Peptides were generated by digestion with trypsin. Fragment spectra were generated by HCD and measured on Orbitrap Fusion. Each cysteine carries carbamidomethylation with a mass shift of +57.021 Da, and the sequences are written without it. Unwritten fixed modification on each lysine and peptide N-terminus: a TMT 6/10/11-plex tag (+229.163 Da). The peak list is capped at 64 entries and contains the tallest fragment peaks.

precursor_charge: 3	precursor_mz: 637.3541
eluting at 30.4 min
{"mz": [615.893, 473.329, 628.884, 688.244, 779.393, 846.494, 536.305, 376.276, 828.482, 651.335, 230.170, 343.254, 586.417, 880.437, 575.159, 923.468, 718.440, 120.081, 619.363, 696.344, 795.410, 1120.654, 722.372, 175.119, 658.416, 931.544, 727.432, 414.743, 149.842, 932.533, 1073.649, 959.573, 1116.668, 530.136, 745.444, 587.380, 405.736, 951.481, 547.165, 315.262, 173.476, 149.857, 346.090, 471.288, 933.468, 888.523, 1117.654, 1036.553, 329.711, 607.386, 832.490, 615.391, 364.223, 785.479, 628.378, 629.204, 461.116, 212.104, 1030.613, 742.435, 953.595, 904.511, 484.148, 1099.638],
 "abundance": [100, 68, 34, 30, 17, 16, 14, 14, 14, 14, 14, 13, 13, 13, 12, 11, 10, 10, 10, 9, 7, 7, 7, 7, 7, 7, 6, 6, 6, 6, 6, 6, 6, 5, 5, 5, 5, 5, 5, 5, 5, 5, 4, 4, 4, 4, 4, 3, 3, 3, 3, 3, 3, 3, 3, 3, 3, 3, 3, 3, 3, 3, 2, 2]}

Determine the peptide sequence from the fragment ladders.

The precursor, m/z 637.3541 with charge state 3+, has neutral mass 1909.040 Da.

y series from the C-terminal end, starting value H2O + H+ (19.018):
y1 376.276: +357.258 = K(+229.16)
y2 536.305: +160.029 = C(+57.02)
y3 651.335: +115.030 = D
y4 722.372: +71.037 = A
y5 779.393: +57.021 = G
y6 880.437: +101.044 = T
y7 951.481: +71.044 = A
From the final y ion to the whole peptide (MH+): 958.57 = a gap that this step does not resolve

The b ions, taken from the N-terminus, build up from a proton (1.007):
b1 343.254: +342.247 = L/I with the terminal +229.16
b3 587.380: +244.126 = tentatively F + P, or L/I + M, order unknown
b4 658.416: +71.036 = A
b5 745.444: +87.028 = S
b6 846.494: +101.050 = T
b7 959.573: +113.079 = L/I
b8 1030.613: +71.040 = A

Sequence with mass gaps: L[244.126 Da]ASTLATGADCK. L stands for leucine or isoleucine, which have the same mass.

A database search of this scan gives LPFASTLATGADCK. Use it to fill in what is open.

PF accounts for the 244.126 gap (calc. 244.121).
Whole peptide: calculated 1909.038 Da, measured 1909.040.

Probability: 99%
Explained peaks:
- y5, 779.39
- b6, 846.49
- y2, 536.31
- y1, 376.28
- b6-H2O, 828.48
- y3, 651.34
- cleaved tag, 230.17
- b1, 343.25
- y6, 880.44
- imm(F), 120.08
- y4, 722.37
- b4, 658.42
- b5-H2O, 727.43
- b7, 959.57
- b5, 745.44
- b3, 587.38
- y7, 951.48
- a1, 315.26
- y7-H2O, 933.47
- b8, 1030.61